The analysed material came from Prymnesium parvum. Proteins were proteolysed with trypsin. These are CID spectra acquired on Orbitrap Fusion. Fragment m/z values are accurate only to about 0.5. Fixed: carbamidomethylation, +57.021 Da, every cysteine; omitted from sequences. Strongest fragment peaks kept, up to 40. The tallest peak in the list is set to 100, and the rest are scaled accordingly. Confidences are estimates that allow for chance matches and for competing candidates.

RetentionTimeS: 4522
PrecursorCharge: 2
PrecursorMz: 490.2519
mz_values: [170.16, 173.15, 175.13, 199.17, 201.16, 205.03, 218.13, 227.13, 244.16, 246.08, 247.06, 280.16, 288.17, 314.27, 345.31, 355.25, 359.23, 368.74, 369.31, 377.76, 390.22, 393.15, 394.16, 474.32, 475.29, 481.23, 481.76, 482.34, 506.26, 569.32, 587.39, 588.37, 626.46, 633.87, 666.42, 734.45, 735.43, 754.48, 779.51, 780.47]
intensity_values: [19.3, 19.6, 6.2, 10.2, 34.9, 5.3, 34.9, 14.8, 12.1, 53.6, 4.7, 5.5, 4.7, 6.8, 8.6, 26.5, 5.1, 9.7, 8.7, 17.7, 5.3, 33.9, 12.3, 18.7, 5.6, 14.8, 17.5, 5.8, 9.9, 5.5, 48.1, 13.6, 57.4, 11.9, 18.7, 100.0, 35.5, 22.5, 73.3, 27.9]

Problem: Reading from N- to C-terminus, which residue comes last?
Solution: That is arginine (R).

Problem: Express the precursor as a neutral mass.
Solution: 978.489 Da [(m/z − 1.00728) × 2].

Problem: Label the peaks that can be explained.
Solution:
175.13 y1
345.31 y3
474.32 y4
587.39 y5
734.45 y6
246.08 b2
393.15 b3
506.26 b4
569.32 y5-H2O
218.13 a2
481.23 parent-H2O++
394.16 b3 isotope
475.29 y4 isotope
588.37 y5 isotope
735.43 y6 isotope

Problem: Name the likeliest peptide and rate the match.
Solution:
  NMFLEVAR | very strong

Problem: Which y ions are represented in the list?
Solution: y1, y3, y4, y5 and y6.